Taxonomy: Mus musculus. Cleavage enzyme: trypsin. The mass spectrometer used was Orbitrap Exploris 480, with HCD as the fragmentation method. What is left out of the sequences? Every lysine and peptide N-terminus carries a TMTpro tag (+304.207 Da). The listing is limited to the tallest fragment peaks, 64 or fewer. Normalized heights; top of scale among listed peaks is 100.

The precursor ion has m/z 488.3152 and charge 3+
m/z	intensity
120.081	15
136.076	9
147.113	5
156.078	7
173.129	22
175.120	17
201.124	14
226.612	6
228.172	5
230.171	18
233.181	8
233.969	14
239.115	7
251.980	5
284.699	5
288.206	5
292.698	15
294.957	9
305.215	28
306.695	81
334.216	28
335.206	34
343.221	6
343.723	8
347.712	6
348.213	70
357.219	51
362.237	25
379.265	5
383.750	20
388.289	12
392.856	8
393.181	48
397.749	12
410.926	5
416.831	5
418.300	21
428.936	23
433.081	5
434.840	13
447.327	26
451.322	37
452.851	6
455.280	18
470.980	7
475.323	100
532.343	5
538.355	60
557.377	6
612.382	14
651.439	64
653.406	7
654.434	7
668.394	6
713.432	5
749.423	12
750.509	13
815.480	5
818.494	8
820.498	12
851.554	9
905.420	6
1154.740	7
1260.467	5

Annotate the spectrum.
475.32 [b2]; 306.70 [b3++]; 348.21 [b4-H2O++]; 651.44 [y3]; 538.36 [y2]; 357.22 [b4++]; 451.32 [y1]; 305.22 [cleaved tag]; 447.33 [a2]; 362.24 [b1]; 173.13 [internal TV-CO]; 201.12 [internal TV]; 612.38 [b3]; 750.51 [y4]; 397.75 [b5-H2O++]; 851.55 [y5]; 239.12 [internal HT]; 713.43 [b4]

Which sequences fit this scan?
GLHTVLSK
Confidence: confident, 99%

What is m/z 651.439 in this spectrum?
The identity of the m/z 651.439 peak is y3: the last 3 residues (LSK), charge 1+.

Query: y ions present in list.
y1, y2, y3, y4 and y5.

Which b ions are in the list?
b1, b2, b3 and b4.

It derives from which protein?
Mid1-interacting protein 1 (Mid1ip1, Q9CQ20), residues 152 to 159.